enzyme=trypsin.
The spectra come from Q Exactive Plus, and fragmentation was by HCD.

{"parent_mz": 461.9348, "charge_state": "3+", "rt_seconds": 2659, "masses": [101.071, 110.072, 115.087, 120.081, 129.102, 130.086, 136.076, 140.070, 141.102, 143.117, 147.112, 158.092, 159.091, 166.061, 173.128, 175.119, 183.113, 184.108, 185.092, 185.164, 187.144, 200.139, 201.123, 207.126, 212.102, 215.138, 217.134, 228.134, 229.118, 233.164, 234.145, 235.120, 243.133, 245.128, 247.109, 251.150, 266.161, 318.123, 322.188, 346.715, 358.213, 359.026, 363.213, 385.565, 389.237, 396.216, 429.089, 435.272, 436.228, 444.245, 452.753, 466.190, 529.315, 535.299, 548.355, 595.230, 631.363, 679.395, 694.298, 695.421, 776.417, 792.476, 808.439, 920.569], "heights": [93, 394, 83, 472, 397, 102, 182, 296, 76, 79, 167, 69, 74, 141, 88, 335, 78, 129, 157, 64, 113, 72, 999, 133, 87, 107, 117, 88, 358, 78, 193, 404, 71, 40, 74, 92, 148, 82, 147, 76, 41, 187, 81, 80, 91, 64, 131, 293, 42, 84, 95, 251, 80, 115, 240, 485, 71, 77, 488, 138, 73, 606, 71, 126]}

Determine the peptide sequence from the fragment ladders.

The neutral mass calculated from the precursor m/z 461.9348 and charge 3+ is 1382.783 Da.

We read the y series from the C-terminus, starting from water plus a proton (19.018):
y1 175.119: +156.101 = R
y2 322.188: +147.069 = F
y3 435.272: +113.084 = L/I
y4 548.355: +113.083 = L/I
y5 695.421: +147.066 = F
y6 792.476: +97.055 = P
y7 920.569: +128.093 = K
Whole peptide (MH+) minus the last y ion: 463.22 = a stretch of undetermined residues

Together the steps give [gap 463.22]KPFLLFR, with each open stretch written as its mass. L stands for leucine or isoleucine, which have the same mass.

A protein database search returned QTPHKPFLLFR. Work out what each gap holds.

463.22: QTPH, 463.218 by calculation
Total: 1382.782 Da calculated, 1382.783 Da from the precursor.

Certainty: secure, 99%
Ions assigned: a1 (101.07), H immonium (110.07), F immonium (120.08), y1-NH3 (158.09), y1 (175.12), b2-H2O (212.10), y2 (322.19), int PFL (358.21), int PHK (363.21), y9+++ (385.57), y3 (435.27), y8++ (529.32), y4 (548.36), y5 (695.42), y6 (792.48), y7 (920.57)